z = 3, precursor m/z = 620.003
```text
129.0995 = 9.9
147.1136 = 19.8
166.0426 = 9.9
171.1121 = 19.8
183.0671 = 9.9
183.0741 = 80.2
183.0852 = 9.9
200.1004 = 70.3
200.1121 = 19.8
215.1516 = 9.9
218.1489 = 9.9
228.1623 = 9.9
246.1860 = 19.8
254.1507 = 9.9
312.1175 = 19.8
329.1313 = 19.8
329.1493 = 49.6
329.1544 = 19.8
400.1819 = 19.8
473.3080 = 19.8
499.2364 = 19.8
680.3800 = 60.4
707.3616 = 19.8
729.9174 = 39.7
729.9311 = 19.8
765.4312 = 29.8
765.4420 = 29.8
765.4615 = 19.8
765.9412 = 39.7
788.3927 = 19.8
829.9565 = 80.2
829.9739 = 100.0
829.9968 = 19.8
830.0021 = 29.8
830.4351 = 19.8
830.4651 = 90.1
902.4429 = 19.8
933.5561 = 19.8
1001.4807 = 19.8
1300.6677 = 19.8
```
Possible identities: {"AQEAVVNGRPFSENLVK": 0.90}
Matched intensity: 43% | Source protein: ATP synthase gamma chain, chloroplastic (ATPC, P12113) | Taxon: Chlamydomonas reinhardtii
Explained peaks:
183.0741  b2-NH3
829.9565  y15++
200.1004  b2
680.3800  y12++
329.1493  b3
729.9174  y13++
765.4312  y14++
147.1136  y1
246.1860  y2
312.1175  b3-NH3
400.1819  b4
473.3080  y4

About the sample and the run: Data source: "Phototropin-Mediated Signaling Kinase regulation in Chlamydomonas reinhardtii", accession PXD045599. Derived from Chlamydomonas reinhardtii. Cell lysis, methanol-chloroform precipitation, trypsin digestion, C18 cleanup, Fe-IMAC phosphopeptide enrichment, nanoUPLC C18 separation, TripleTOF 5600, label-free. Protease for the digest: trypsin. Instrument of acquisition: TripleTOF 5600.